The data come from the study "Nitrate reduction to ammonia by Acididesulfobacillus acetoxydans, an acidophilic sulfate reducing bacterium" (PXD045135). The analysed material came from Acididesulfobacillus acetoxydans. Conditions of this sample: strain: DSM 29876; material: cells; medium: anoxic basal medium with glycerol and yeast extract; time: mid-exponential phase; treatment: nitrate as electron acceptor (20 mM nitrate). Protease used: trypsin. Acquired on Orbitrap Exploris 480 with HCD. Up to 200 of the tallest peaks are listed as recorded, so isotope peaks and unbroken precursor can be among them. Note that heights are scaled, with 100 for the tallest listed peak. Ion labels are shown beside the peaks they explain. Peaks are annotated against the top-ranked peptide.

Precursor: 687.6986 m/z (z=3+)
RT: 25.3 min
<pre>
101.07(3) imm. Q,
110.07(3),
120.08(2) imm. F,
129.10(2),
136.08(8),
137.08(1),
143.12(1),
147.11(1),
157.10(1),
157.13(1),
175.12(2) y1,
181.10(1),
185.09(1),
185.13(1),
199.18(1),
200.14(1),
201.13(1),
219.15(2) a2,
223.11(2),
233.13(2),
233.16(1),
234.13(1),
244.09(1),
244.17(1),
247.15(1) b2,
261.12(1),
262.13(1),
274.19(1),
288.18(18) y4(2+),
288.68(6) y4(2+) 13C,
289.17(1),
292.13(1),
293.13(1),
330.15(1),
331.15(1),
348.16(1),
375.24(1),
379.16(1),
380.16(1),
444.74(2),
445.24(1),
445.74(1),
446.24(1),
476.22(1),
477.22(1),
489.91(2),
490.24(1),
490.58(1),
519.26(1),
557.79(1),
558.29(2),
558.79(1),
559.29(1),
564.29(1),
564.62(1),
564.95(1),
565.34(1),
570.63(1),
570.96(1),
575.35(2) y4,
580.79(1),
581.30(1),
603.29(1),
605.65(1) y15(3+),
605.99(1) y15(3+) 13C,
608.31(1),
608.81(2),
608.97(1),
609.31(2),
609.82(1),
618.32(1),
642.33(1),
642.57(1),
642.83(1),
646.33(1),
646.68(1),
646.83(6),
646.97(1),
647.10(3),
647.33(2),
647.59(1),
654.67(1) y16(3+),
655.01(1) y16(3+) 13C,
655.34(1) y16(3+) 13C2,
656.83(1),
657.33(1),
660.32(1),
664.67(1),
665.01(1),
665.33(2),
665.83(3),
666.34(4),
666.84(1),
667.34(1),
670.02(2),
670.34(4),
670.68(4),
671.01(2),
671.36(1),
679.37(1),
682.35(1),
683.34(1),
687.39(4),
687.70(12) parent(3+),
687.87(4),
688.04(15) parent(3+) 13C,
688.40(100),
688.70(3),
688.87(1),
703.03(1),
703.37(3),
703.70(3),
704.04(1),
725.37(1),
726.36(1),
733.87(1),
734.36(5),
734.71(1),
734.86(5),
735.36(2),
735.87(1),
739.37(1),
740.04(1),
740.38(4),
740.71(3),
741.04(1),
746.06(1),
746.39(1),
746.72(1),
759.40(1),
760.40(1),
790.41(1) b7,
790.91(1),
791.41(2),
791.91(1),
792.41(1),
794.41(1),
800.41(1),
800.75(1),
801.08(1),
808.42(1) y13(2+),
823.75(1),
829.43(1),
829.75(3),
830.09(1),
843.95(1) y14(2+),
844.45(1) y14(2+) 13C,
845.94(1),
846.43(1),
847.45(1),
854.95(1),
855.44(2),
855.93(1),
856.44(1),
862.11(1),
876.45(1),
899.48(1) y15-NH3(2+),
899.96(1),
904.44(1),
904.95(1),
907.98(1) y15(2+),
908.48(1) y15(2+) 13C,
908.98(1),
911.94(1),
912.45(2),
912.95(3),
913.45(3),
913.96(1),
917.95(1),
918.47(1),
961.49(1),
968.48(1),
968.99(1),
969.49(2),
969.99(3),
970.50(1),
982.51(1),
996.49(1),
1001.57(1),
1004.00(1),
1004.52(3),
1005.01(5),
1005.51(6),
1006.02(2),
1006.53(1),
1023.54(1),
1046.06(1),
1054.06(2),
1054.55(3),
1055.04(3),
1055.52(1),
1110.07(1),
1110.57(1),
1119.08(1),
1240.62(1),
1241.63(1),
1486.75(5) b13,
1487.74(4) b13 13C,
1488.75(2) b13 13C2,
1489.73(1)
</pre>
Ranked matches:
* VFQAMGRPELIEDPRFR [very likely]
Elemental formula: C92H145N27O25S
Calculated mass: 2060.0626 Da
Precursor mass error: +5.5 ppm
Intensity explained: 20%
Backbone bonds with an ion: 7 of 16
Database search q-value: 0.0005
Measured neutral mass: 2060.074 Da